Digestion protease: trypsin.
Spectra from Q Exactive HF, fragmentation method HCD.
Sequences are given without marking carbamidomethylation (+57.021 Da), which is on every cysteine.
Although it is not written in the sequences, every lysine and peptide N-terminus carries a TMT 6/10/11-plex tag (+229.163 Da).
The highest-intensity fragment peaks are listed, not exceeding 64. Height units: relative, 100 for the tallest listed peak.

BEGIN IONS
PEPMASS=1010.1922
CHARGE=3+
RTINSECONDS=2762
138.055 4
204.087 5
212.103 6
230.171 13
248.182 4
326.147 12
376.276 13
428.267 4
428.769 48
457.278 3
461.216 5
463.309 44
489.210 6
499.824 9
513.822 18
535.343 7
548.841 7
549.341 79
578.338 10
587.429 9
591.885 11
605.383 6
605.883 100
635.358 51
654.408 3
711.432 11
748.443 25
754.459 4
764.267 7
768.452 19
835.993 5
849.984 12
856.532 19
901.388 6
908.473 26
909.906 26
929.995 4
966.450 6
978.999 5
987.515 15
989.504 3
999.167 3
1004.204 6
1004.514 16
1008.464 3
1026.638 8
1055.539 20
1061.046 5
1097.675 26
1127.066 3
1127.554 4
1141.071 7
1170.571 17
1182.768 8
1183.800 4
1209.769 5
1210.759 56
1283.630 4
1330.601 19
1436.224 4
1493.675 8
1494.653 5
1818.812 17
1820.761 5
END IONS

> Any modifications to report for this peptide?
No, there is none to report.

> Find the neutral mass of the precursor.
A neutral mass of 3027.555 Da follows from (m/z − 1.00728) × 3.

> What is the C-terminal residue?
K, lysine.

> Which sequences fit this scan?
{"KGPDGLALPNNYCDFCLGDSK": "99%"}

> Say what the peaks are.
  376.276 y1
  463.309 y2
  578.338 y3
  635.358 y4
  748.443 y5
  908.473 y6
  1055.539 y7
  1170.571 y8
  1330.601 y9
  1493.675 y10
  1818.812 y13
  909.906 y13^2
  966.450 y14^2
  587.429 b1
  856.532 b4
  428.769 b4^2
  457.278 b5^2
  1026.638 b6
  513.822 b6^2
  1097.675 b7
  549.341 b7^2
  1210.759 b8
  605.883 b8^2
  654.408 b9^2
  711.432 b10^2
  768.452 b11^2
  849.984 b12^2
  929.995 b13^2
  987.515 b14^2
  1061.046 b15^2
  1141.071 b16^2
  1283.630 b19^2
  901.388 y13-NH3^2
  978.999 b14-NH3^2
  1182.768 a8
  1004.514 prec-NH3^3
  212.103 PN internal
  326.147 PNN internal
  489.210 PNNY internal
  764.267 PNNYCD internal
  230.171 intact tag

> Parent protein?
Double PHD fingers 2 (Dpf2, A0ABK0LDI8), residues 275 to 295.

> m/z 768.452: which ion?
The identity of the m/z 768.452 peak is b11^2: the first 11 residues (KGPDGLALPNN), charge 2+.

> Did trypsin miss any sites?
Yes; the enzyme missed 1, after K1.